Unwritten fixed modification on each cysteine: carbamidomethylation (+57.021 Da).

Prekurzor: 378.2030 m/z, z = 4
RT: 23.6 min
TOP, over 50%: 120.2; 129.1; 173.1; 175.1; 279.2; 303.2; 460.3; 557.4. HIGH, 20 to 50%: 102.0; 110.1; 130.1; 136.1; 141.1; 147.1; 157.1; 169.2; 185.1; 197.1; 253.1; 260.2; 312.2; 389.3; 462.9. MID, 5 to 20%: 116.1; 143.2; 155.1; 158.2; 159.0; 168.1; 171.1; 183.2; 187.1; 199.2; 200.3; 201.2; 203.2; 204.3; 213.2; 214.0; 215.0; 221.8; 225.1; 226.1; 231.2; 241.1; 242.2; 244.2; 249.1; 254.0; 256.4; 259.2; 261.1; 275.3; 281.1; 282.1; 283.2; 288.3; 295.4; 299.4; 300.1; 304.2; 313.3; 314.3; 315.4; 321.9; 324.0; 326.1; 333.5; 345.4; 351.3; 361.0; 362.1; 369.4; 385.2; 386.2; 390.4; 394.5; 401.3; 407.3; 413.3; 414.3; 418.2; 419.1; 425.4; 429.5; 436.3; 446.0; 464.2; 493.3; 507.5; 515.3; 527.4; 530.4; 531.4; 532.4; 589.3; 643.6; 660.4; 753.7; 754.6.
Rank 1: KLGFSSTEEIDKR, confident
Modifications: none; Intensity explained: 14%; Cleavages seen: 6 of 12; Protein match: Brf1p family coiled coil protein (TGME49_232440, A0A125YMJ4); Protein positions: 118-130; Neutral mass: 1508.783 Da; Residues whose order the peaks leave open: K1-L2, G3-E8
Matched peaks: 175.1 y1 | 303.2 y2 | 418.2 y3 | 531.4 y4 | 660.4 y5 | 242.2 b2 | 120.2 Imm-F

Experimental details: The sample analysed here came from Toxoplasma gondii. Isolated conoid preparation run on 12% Bis-Tris SDS-PAGE, lanes cut into three sections and pooled, in-gel trypsin digestion; 2 h gradient on C18 CSH nanocolumn, Orbitrap Eclipse OT-IT-HCD. The proteins had been digested by trypsin. Instrument: Orbitrap Eclipse. The fragment scans are low resolution (about ±0.5 m/z).